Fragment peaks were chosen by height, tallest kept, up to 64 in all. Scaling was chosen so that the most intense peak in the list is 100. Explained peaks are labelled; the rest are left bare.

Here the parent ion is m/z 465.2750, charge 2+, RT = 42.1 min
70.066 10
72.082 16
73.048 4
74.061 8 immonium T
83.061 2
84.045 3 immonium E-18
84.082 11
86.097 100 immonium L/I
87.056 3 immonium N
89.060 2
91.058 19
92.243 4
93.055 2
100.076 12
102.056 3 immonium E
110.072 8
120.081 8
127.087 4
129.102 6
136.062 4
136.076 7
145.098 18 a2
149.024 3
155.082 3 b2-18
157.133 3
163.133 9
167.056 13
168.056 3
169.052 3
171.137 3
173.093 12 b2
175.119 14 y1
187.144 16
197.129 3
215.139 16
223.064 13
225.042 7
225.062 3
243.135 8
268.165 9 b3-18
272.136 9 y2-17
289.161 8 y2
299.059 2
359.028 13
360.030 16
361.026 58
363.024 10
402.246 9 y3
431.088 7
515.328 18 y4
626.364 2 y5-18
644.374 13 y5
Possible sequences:
- ATIELLNR	high, 99%
Elemental formula: C40H72N12O13
Explained intensity: 42%
Cleavages seen: 6 of 7
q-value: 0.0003
Protein's organism: Klebsiella pneumoniae
Stretches of unproven order: A1-T2

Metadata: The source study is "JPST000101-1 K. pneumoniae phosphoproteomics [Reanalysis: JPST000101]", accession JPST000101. The specimen is from Klebsiella pneumoniae. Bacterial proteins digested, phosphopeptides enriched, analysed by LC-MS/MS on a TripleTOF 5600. Enzyme used for proteolysis: trypsin. Instrument = TripleTOF 5600.